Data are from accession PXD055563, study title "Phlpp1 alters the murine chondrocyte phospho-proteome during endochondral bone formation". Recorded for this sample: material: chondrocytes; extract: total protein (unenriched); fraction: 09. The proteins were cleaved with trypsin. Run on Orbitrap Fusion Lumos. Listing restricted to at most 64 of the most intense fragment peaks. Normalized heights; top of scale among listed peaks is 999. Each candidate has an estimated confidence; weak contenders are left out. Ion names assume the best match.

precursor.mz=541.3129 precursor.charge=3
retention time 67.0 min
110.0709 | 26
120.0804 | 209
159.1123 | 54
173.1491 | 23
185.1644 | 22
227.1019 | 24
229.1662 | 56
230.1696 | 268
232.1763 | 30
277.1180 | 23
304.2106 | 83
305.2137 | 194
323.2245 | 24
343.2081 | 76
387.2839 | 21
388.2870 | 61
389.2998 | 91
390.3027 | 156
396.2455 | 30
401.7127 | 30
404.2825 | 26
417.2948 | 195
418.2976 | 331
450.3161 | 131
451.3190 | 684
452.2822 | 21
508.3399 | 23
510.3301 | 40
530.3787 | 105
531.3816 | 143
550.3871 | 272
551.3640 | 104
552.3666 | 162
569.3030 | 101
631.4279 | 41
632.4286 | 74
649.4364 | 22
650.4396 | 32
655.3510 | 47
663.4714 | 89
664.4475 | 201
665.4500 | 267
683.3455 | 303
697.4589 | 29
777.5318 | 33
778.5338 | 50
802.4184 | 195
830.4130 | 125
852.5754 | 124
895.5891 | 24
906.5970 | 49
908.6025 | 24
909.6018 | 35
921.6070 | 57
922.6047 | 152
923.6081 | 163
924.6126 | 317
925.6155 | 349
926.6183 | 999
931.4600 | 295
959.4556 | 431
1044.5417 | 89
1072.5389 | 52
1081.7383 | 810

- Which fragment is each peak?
  451.3190 is y1 | 550.3871 is y2 | 663.4714 is y3 | 343.2081 is b3 | 569.3030 is b5 | 683.3455 is b6 | 830.4130 is b7 | 959.4556 is b8 | 1072.5389 is b9 | 159.1123 is a2 | 655.3510 is a6 | 802.4184 is a7 | 931.4600 is a8 | 1044.5417 is a9 | 120.0804 is immonium F | 305.2137 is intact tag

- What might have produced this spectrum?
  SVRPENFELVK[+304.2071] (secure, 99%)